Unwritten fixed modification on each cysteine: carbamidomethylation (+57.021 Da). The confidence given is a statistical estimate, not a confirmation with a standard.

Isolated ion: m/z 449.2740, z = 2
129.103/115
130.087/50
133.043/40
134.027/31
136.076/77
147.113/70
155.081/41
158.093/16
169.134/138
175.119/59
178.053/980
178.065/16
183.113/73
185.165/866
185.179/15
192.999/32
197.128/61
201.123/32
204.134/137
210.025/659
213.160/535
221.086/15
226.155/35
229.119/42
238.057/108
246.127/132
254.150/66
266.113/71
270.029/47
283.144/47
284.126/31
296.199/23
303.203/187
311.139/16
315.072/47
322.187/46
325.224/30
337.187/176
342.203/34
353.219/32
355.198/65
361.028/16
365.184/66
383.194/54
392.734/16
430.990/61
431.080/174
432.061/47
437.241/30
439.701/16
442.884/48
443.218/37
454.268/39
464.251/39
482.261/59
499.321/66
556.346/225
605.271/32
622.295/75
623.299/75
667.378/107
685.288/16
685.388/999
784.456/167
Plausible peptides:
- IVEGPVVGK	99%
PTMs: none; Elemental formula: C41H72N10O12; Precursor mass error: +0.4 ppm; Cleavages seen: 7 of 8; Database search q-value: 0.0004; Source protein: Translocon-associated protein subunit beta (ssr2, Q54VI6); Protein's organism: Dictyostelium discoideum; Measured neutral mass: 896.533 Da
Peak identities: 129.10 is y1-18, 130.09 is y1-17, 147.11 is y1, 155.08 is GP internal, 169.13 is PV-28 internal, 185.17 is a2, 197.13 is PV internal, 201.12 is VE-28 internal, 204.13 is y2, 213.16 is b2, 229.12 is VE internal, 254.15 is GPV internal, 266.11 is EGP-18 internal, 284.13 is EGP internal, 296.20 is PVV internal, 303.20 is y3, 342.20 is b3, 353.22 is GPVV internal, 383.19 is VEGP internal, 392.73 is y8^2, 499.32 is y5, 556.35 is y6, 667.38 is y7-18, 685.39 is y7, 784.46 is y8

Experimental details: Source organism: Dictyostelium discoideum. The peptides come from proteins digested with trypsin. The spectra come from Q Exactive Plus, and fragmentation was by HCD.